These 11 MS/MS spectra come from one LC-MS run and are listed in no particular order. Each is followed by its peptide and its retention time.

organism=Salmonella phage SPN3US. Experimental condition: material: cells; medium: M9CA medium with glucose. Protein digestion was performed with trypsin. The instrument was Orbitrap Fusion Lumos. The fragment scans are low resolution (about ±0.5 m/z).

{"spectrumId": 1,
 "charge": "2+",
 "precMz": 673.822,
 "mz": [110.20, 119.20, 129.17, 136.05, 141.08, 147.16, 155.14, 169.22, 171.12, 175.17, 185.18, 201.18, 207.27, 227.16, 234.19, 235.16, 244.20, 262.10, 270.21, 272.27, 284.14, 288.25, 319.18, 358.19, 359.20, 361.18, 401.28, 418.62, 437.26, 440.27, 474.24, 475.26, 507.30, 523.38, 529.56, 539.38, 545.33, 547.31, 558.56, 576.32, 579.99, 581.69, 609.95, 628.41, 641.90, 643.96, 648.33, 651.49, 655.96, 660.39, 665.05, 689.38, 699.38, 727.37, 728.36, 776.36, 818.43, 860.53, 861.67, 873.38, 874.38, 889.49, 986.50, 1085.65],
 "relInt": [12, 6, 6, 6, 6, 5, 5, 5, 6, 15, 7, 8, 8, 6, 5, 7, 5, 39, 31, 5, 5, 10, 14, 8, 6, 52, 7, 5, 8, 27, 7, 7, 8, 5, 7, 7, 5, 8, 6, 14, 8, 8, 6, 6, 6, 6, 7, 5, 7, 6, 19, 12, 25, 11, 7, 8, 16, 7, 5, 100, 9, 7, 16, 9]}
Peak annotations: 175.17 (y1+ +R); 319.18 (y3+ +GS); 547.31 (y5+ +ID); 776.36 (y8+ +GGD); 873.38 (y9+ +P); 437.26 (y9++); 986.50 (y10+ +L); 1085.65 (y11+ +V); 361.18 (b3+ +TC[Carbamidomethyl]V); 474.24 (b4+ +L); 628.41 (b6+ +PG); 234.19 (a2+); 262.10 (b2+ or y2+); 665.05 (prec-H2O++); 874.38 (y9+ isotope)
Best match: TC[Carbamidomethyl]VLPGGDIDGSR
Match confidence: 90%
Next best: TC[Carbamidomethyl]VLPGGDIDSGR - 10%
The order of two neighbouring residues is in doubt.
Eluted at 51.1 min

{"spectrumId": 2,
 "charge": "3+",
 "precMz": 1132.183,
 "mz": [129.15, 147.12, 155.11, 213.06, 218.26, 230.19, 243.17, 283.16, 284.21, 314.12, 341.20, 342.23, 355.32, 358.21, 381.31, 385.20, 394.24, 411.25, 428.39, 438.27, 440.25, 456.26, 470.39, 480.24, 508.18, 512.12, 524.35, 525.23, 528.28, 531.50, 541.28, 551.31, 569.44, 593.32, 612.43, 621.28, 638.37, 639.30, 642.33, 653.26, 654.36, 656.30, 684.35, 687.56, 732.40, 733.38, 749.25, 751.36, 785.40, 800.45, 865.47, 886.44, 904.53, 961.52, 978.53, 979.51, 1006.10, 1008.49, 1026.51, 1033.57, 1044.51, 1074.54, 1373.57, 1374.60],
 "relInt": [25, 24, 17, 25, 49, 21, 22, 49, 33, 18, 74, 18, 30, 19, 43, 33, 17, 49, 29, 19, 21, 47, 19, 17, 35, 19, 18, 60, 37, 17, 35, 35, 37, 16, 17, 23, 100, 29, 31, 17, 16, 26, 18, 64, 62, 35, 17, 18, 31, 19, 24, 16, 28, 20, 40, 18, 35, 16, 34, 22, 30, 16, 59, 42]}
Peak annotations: 147.12 (y1+ +K); 218.26 (y2+ +A); 381.31 (y3+ +Y); 528.28 (y4+ +F); 732.40 (y6+ +GF); 904.53 (y8+ +GD); 1033.57 (y9+ +E); 1373.57 (y13+); 687.56 (y13++); 1006.10 (y19++); 314.12 (b3+ +TPD); 385.20 (b4+ +A); 456.26 (b5+ +A); 569.44 (b6+ +L); 656.30 (b7+ +S); 785.40 (b8+ +E); 886.44 (b9+ +T); 1044.51 (b11+ +GT); 129.15 (y1-H2O+); 438.27 (b5-H2O+); 551.31 (b6-H2O+); 638.37 (b7-H2O+); 1026.51 (b11-H2O+); 639.30 (b7-H2O+ isotope); 733.38 (y6+ isotope); 1374.60 (y13+ isotope)
Best match: TPDAALSETGTPDQPGQQNLPGGEEGDGFFYAK
Match confidence: 99%
Eluted at 73.6 min

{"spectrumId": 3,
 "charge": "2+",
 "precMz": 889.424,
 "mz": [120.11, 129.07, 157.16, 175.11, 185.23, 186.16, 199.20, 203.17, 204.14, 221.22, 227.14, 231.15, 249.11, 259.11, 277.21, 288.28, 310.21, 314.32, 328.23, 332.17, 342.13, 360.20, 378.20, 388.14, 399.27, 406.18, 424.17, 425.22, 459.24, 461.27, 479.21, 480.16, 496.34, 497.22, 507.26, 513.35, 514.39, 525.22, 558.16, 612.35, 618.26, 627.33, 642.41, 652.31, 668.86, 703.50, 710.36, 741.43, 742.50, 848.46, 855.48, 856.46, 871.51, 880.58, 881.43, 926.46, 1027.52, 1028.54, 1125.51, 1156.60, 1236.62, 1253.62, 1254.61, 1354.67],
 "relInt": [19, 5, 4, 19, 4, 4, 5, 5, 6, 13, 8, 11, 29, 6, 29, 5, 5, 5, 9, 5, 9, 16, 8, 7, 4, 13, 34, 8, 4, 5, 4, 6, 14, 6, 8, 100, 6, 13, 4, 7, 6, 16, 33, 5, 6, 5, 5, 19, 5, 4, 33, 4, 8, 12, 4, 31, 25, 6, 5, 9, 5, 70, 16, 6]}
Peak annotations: 175.11 (y1+ +R); 288.28 (y2+ +I); 513.35 (y4+ +PQ); 642.41 (y5+ +E); 741.43 (y6+ +V); 855.48 (y7+ +N); 926.46 (y8+ +A); 1027.52 (y9+ +T); 1156.60 (y10+ +E); 1253.62 (y11+ +P); 627.33 (y11++); 1354.67 (y12+ +T); 277.21 (b2+ +FE); 424.17 (b3+ +M[Oxidation]); 525.22 (b4+ +T); 157.16 (y1-H2O+); 399.27 (y3-NH3+); 496.34 (y4-NH3+); 1236.62 (y11-NH3+); 668.86 (y12-H2O++); 259.11 (b2-H2O+); 406.18 (b3-H2O+); 507.26 (b4-H2O+); 249.11 (a2+); 880.58 (prec-H2O++); 425.22 (b3+ isotope); 742.50 (y6+ isotope); 856.46 (y7+ isotope); 1028.54 (y9+ isotope); 1254.61 (y11+ isotope)
Best match: FEM[Oxidation]TPETANVEPQIR
Match confidence: 99%
Eluted at 52.4 min

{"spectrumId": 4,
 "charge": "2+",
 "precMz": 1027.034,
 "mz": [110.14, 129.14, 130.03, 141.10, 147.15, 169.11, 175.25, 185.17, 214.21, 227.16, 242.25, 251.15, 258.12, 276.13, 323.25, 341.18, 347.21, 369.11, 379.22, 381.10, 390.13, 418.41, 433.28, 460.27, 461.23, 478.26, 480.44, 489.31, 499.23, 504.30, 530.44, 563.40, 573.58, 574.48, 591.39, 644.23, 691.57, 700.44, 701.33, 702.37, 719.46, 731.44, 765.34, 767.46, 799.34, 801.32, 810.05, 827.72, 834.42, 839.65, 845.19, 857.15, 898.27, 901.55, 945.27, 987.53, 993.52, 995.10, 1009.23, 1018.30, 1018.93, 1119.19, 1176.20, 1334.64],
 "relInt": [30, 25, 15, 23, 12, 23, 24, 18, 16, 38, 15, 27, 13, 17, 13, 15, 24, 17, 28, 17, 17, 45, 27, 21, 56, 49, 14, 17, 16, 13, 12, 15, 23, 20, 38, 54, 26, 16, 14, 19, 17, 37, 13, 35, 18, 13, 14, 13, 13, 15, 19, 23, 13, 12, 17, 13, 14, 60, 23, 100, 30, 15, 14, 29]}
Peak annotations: 147.15 (y1+ +K); 276.13 (y2+ +E); 347.21 (y3+ +A); 418.41 (y4+ +A); 644.23 (y6+ +PE); 731.44 (y7+ +S); 993.52 (y9+ +VY); 1334.64 (y12+ +PED); 857.15 (y15++ +HLK); 242.25 (b2+ +QL); 341.18 (b3+ +V); 478.26 (b4+ +H); 591.39 (b5+ +L); 719.46 (b6+ +K); 129.14 (y1-H2O+); 258.12 (y2-H2O+); 323.25 (b3-H2O+); 460.27 (b4-H2O+); 461.23 (b4-NH3+); 702.37 (b6-NH3+); 214.21 (a2+); 563.40 (a5+); 691.57 (a6+); 1018.30 (prec-H2O++); 110.14 (imm(H))
Best match: QLVHLKPEDVYSPEAAEK
Match confidence: 99%
Eluted at 59.4 min

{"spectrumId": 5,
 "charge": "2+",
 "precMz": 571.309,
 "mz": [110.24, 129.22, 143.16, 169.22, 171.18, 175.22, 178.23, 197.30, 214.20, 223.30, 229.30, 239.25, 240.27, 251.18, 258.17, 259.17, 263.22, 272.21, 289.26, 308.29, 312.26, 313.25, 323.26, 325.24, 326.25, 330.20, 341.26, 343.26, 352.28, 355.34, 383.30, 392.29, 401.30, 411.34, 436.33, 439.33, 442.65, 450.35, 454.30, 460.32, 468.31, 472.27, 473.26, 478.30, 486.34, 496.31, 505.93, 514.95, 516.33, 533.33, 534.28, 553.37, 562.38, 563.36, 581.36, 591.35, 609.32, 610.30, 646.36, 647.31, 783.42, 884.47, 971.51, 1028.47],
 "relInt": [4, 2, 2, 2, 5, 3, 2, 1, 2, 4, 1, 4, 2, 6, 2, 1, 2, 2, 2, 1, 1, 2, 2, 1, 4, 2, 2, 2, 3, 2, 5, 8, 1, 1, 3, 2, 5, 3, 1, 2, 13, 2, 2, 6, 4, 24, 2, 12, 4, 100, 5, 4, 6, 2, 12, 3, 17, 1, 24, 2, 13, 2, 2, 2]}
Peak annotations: 175.22 (y1+ +R); 289.26 (y3+ +GG); 436.33 (y4+ +F); 533.33 (y5+ +P); 646.36 (y6+ +I); 783.42 (y7+ +H); 392.29 (y7++); 971.51 (y9+ +ST); 486.34 (y9++); 1028.47 (y10+ +G); 514.95 (y10++); 171.18 (b2+ +LG); 496.31 (b5+ +STH); 609.32 (b6+ +I); 272.21 (y3-NH3+); 516.33 (y5-NH3+); 478.30 (b5-H2O+); 591.35 (b6-H2O+); 143.16 (a2+); 468.31 (a5+); 581.36 (a6+); 562.38 (prec-H2O++); 110.24 (imm(H)); 534.28 (y5+ isotope); 610.30 (b6+ isotope); 647.31 (y6+ isotope)
Best match: LGSTHIPFGGR
Match confidence: 99%
Eluted at 44.9 min

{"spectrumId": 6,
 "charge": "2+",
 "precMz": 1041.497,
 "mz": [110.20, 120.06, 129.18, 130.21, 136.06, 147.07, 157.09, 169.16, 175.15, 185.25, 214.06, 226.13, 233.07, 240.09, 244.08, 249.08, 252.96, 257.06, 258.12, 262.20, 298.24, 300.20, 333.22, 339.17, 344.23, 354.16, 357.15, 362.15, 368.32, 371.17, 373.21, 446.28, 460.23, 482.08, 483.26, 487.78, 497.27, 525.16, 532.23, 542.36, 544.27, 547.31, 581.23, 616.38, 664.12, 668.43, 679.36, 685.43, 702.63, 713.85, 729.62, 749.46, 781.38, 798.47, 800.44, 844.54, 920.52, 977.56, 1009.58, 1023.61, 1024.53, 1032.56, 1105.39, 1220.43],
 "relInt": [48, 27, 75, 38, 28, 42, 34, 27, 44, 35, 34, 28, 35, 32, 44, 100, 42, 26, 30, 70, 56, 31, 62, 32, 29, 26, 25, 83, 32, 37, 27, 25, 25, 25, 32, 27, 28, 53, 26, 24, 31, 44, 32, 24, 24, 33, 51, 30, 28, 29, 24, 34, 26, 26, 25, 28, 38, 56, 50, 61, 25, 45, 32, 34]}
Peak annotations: 147.07 (y1+ +K); 262.20 (y2+ +D); 333.22 (y3+ +A); 446.28 (y4+ +L); 547.31 (y5+ +T); 749.46 (y7+ +AM); 977.56 (y9+ +VE); 1220.43 (y11+ +DQ); 679.36 (y12++ +H); 249.08 (b2+ +TM[Oxidation]); 362.15 (b3+ +I); 525.16 (b4+ +Y); 129.18 (y1-H2O+); 344.23 (b3-H2O+); 844.54 (b7-H2O+); 497.27 (a4+); 1105.39 (y10+ or b9+); 1032.56 (prec-H2O++); 110.20 (imm(H)); 136.06 (imm(Y))
Best match: TM[Oxidation]IYVTHDQVEAMTLADK
Match confidence: 99%
Eluted at 60.6 min

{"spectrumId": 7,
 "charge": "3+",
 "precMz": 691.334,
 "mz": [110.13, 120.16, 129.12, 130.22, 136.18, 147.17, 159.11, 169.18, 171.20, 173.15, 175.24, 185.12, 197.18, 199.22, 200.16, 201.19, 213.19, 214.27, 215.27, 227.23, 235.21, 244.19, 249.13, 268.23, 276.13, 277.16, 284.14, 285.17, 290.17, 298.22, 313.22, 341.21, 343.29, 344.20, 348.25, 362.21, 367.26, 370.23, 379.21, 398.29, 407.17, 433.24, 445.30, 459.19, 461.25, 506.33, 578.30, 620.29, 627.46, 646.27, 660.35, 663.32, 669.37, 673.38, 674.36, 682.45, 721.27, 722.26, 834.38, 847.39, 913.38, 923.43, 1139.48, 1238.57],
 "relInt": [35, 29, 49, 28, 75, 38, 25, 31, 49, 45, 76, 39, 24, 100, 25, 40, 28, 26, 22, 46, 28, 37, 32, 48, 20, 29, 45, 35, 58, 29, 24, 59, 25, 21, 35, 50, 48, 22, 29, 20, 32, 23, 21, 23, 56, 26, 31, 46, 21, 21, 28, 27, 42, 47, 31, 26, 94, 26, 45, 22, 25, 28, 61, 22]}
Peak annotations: 175.24 (y1+ +R); 290.17 (y2+ +D); 620.29 (y5+ +TND); 721.27 (y6+ +T); 834.38 (y7+ +I); 923.43 (y15++); 227.23 (b2+ +LL); 284.14 (b3+ +G); 847.39 (b7+); 1139.48 (b9+ +YE); 1238.57 (b10+ +V); 199.22 (a2+); 136.18 (imm(Y)); 722.26 (y6+ isotope)
Best match: LLGDRYEYEVITTNDDR
Match confidence: 99%
Eluted at 64.7 min

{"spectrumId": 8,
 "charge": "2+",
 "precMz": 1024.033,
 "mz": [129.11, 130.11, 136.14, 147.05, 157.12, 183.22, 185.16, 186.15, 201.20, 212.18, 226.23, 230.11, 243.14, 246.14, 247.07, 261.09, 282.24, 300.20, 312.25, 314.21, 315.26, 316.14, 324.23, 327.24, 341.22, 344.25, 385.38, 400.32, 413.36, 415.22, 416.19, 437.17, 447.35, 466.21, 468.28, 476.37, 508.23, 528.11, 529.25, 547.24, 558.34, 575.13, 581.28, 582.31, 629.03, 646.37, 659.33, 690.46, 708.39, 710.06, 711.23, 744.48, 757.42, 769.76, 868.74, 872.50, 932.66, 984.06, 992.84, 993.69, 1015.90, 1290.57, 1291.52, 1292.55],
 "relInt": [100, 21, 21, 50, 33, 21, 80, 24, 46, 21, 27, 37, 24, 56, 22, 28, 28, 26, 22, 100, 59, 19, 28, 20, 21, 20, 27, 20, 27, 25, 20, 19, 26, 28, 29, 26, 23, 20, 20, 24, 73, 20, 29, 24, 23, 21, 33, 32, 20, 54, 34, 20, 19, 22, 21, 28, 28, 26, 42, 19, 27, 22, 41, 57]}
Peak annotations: 147.05 (y1+ +K); 246.14 (y2+ +V); 476.37 (y4+ +DD); 547.24 (y5+ +A); 1290.57 (y11+); 185.16 (b2+ +LA); 314.21 (b3+ +E); 413.36 (b4+ +V); 528.11 (b5+ +D); 757.42 (b7+ +TK); 129.11 (y1-H2O+); 344.25 (y3-NH3+); 157.12 (a2+); 710.06 (y12++ or y6+); 136.14 (imm(Y))
Best match: LAEVDTKPQLEIYADDVK
Match confidence: 99%
Eluted at 62.8 min

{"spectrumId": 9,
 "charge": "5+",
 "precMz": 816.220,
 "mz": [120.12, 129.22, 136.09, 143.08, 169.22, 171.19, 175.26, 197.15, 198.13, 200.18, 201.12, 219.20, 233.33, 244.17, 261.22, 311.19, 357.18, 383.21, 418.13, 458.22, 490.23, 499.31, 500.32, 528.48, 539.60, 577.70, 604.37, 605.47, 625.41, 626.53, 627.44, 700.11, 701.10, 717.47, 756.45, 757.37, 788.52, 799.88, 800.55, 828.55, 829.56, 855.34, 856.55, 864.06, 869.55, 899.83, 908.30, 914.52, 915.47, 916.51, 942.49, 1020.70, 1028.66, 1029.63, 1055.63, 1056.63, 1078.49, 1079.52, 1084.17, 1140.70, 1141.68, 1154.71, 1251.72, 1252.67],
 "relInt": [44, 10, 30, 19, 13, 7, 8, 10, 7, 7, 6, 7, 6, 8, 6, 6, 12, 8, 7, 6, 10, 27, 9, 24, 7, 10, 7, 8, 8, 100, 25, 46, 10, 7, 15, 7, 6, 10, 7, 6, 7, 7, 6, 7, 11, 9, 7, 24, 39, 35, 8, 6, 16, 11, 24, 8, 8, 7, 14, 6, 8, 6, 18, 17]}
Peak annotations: 175.26 (y1+ +R); 499.31 (y4+ +PQV); 627.44 (y5+ +K); 756.45 (y6+ +E); 869.55 (y7+ +L); 1055.63 (y9+ +GE); 528.48 (y9++); 1154.71 (y10+ +V); 1251.72 (y11+ +P); 626.53 (y11++); 700.11 (y12++ +F); 799.88 (y14++ +SL); 864.06 (y15++ +Q); 899.83 (y16++ +A); 171.19 (b2+ +GL); 828.55 (b8+); 915.47 (b9+ +S); 458.22 (b9++); 1078.49 (b10+ +Y); 1140.70 (b20++); 143.08 (a2+); 1084.17 (b19++ or y28+++); 120.12 (imm(F)); 136.09 (imm(Y)); 500.32 (y4+ isotope); 757.37 (y6+ isotope); 1056.63 (y9+ isotope); 1079.52 (b10+ isotope); 1252.67 (y11+ isotope)
Best match: GLDGNKDQSYFLYTLGHEQIAQSLFPVGELEKPQVR
Match confidence: 99%
Eluted at 96.2 min

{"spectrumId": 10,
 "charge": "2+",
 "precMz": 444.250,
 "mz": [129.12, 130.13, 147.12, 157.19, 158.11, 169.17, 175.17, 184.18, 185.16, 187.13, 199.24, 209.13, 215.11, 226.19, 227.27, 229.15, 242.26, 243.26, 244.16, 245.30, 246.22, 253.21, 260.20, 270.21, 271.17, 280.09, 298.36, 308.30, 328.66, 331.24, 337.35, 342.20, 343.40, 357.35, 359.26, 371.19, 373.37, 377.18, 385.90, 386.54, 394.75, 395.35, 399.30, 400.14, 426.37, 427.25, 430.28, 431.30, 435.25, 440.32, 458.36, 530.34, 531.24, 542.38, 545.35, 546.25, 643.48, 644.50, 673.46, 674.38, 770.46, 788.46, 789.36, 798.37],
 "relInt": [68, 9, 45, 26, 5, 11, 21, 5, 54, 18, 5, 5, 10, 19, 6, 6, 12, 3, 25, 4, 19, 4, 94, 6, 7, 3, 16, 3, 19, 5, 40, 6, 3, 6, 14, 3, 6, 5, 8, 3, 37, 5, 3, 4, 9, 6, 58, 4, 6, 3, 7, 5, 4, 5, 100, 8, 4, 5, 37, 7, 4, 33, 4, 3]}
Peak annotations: 175.17 (y1+ +R); 246.22 (y2+ +A); 359.26 (y3+ +I); 430.28 (y4+ +A); 545.35 (y5+ +D); 673.46 (y6+ +K); 337.35 (y6++); 788.46 (y7+ +D); 394.75 (y7++); 215.11 (b2+ +VD); 458.36 (b4+ +KD); 157.19 (y1-H2O+); 229.15 (y2-NH3+); 770.46 (y7-H2O+); 385.90 (y7-H2O++); 440.32 (b4-H2O+); 187.13 (a2+); 431.30 (y4+ isotope); 546.25 (y5+ isotope); 674.38 (y6+ isotope); 789.36 (y7+ isotope)
Best match: VDKDAIAR
Match confidence: 99%
Eluted at 29.2 min

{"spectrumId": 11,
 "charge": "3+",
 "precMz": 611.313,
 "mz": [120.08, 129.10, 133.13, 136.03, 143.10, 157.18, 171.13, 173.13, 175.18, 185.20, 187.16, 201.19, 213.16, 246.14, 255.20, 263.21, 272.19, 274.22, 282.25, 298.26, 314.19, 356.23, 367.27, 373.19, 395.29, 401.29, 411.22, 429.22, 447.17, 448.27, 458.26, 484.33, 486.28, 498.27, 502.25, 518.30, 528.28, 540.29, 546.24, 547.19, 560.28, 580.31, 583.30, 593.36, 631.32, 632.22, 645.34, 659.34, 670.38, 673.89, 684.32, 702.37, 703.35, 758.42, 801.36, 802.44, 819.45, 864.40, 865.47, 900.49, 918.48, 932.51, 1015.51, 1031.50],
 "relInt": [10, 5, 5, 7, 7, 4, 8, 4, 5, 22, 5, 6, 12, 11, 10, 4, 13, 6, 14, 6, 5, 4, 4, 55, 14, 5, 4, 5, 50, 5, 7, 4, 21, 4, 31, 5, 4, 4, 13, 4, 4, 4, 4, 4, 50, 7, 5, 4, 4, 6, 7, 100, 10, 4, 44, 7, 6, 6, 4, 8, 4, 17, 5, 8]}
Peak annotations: 175.18 (y1+ +R); 272.19 (y2+ +P); 502.25 (y4+ +ET); 631.32 (y5+ +E); 702.37 (y6+ +A); 801.36 (y7+ +V); 900.49 (y8+ +V); 1015.51 (y9+ +D); 673.89 (y12++ +PSF); 213.16 (b2+ +IV); 486.28 (b4+ +C[Carbamidomethyl]I); 583.30 (b5+ +P); 670.38 (b6+ +S); 932.51 (b8+ +FD); 1031.50 (b9+ +V); 255.20 (y2-NH3+); 484.33 (y4-H2O+); 684.32 (y6-H2O+); 185.20 (a2+); 373.19 (y3+ or b3+); 120.08 (imm(F)); 632.22 (y5+ isotope); 703.35 (y6+ isotope); 802.44 (y7+ isotope)
Best match: IVC[Carbamidomethyl]IPSFDVVAEETPR
Match confidence: 99%
Eluted at 82.2 min